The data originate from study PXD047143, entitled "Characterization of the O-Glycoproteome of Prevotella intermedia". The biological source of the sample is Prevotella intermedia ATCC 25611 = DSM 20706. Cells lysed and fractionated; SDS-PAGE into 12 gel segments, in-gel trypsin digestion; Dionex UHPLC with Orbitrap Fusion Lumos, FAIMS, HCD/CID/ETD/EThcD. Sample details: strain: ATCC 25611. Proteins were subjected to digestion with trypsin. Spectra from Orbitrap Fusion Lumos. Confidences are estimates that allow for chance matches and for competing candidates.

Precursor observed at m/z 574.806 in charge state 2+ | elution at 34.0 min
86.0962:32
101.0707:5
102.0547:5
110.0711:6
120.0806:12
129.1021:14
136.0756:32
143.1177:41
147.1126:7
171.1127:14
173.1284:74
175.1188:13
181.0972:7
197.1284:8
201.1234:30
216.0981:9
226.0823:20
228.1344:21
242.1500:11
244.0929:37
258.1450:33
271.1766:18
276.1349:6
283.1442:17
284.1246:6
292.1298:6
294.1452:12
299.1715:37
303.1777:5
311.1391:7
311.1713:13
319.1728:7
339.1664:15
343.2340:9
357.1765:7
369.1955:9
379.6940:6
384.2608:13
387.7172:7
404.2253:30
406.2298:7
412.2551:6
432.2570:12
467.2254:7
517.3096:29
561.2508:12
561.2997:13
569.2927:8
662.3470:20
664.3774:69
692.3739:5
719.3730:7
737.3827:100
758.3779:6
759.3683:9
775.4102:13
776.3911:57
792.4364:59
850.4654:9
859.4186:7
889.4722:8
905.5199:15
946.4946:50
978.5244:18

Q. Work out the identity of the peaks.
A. 175.1188 (y1), 303.1777 (y2), 404.2253 (y3), 517.3096 (y4), 664.3774 (y5), 792.4364 (y6), 905.5199 (y7), 244.0929 (b2), 357.1765 (b3), 775.4102 (y6-NH3), 387.7172 (y6-H2O++), 226.0823 (b2-H2O), 339.1664 (b3-H2O), 467.2254 (b4-H2O), 102.0547 (a1), 216.0981 (a2), 86.0962 (imm(L/I)), 101.0707 (imm(Q)), 120.0806 (imm(F))

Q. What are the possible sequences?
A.
1. ENIQFITQR	0.99
Probably mixed in: GLGAIPAYSATK [z=2] - 147.1126 (y1), 171.1127 (b2), 228.1344 (b3), 299.1715 (b4), 406.2298 (y4), 412.2551 (b5), 569.2927 (y5), 737.3827 (y7), 850.4654 (y8), 978.5244 (y10)